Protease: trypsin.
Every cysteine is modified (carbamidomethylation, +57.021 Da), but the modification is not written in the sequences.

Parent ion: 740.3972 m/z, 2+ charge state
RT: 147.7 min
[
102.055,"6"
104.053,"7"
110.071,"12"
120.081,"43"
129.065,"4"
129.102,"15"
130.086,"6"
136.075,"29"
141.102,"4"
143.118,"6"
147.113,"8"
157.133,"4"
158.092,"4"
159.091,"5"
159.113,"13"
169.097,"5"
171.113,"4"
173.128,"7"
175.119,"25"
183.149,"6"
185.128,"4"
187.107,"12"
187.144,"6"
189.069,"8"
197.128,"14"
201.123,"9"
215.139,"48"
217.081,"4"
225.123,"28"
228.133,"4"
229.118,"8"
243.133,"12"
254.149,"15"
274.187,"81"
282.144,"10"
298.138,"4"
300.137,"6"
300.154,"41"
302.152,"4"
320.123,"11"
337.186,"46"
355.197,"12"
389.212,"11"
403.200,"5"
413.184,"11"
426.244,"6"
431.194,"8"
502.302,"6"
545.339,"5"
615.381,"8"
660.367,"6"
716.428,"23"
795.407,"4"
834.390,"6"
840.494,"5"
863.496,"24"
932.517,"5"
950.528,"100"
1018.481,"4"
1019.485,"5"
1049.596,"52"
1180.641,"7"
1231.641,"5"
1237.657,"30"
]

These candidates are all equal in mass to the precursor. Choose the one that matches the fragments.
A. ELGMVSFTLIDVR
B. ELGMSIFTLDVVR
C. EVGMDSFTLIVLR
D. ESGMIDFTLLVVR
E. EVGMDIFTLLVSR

(A)

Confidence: 99%
Explained peaks: 950.528 is y8+; 274.187 is y2+; 1049.596 is y9+; 215.139 is a2+; 120.081 is imm(F); 300.154 is b3+; 1237.657 is y11+; 225.123 is b2-H2O+; 175.119 is y1+; 863.496 is y7+; 716.428 is y6+; 159.113 is internal VS-CO; 243.133 is b2+; 187.107 is internal VS; 413.184 is b4-H2O+; 389.212 is y3+; 282.144 is b3-H2O+; 201.123 is internal ID-CO; 189.069 is internal GM; 615.381 is y5+; 229.118 is internal ID; 431.194 is b4+; 104.053 is imm(M); 1180.641 is y10+; 102.055 is a1+; 502.302 is y4+; 143.118 is internal LG-CO; 403.200 is a4+; 169.097 is internal VS-H2O; 932.517 is y8-H2O+; 302.152 is internal LGM; 171.113 is internal LG; 158.092 is y1-NH3+